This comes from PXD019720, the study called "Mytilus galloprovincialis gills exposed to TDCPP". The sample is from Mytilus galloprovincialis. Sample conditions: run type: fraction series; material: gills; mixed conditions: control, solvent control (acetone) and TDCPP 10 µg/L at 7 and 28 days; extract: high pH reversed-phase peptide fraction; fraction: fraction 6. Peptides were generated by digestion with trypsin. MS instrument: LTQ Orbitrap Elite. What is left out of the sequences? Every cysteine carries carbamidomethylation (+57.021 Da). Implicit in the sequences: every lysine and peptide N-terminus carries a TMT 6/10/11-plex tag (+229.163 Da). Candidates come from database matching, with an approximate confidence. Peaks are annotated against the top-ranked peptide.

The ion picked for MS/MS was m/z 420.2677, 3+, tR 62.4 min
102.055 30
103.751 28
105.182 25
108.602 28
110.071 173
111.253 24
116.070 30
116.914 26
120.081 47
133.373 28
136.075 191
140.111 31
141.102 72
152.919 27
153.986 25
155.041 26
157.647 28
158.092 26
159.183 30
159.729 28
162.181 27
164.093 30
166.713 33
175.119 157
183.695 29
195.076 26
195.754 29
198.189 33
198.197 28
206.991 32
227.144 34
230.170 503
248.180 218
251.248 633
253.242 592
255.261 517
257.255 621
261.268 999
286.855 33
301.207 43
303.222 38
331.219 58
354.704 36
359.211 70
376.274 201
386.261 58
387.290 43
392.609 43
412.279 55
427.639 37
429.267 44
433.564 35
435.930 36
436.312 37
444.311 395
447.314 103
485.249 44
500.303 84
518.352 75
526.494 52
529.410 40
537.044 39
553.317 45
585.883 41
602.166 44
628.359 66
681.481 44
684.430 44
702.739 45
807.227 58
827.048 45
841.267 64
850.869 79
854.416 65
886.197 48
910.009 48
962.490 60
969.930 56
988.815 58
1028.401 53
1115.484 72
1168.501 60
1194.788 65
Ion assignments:
376.274 y1
447.314 y2
518.352 y3
301.207 b1
429.267 b2
500.303 b3
628.359 b4
230.170 cleaved tag
First choice: AQAQIAAK
Probability correct: 90%
Calculated monoisotopic mass: 1257.7811 Da; Matched intensity: 13%; Protein match: Malate dehydrogenase (MGAL_10B049307, Q3S892); Position in protein: 163-170